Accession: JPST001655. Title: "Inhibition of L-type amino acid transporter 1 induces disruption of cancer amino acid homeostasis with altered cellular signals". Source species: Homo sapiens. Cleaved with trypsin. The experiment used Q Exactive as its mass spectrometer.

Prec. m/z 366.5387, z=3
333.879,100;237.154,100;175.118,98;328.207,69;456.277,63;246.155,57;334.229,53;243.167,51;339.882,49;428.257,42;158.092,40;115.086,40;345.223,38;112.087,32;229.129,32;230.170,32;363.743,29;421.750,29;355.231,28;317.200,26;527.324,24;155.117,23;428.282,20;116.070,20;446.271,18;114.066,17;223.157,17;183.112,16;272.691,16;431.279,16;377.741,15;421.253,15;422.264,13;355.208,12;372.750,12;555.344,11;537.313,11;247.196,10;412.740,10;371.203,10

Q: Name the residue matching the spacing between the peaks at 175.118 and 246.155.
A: The gap amounts to 71.037; the matching residue is alanine (A) at residue mass 71.037.

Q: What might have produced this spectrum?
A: [+229.1629]-SRVT[+79.9663]VAR
Certainty: secure
Close rivals: none

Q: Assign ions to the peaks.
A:
- 112.087: imm R-NH3
- 158.092: y1-NH3
- 175.118: y1
- 229.129: y2-NH3
- 230.170: intact tag
- 237.154: b2^2
- 246.155: y2
- 317.200: b1
- 328.207: b4-H3PO4^2
- 333.879: precursor-H3PO4^3
- 345.223: y3
- 377.741: b5-H3PO4^2
- 428.257: y4-H3PO4
- 456.277: b2-NH3
- 527.324: y5-H3PO4
- 555.344: b3-NH3

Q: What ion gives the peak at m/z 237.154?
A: m/z 237.154 is due to b2^2, that is, the first 2 residues (SR), charge 2+.

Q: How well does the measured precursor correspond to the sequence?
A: The calculated value is m/z 366.5392, and the resulting error is -1.3 ppm.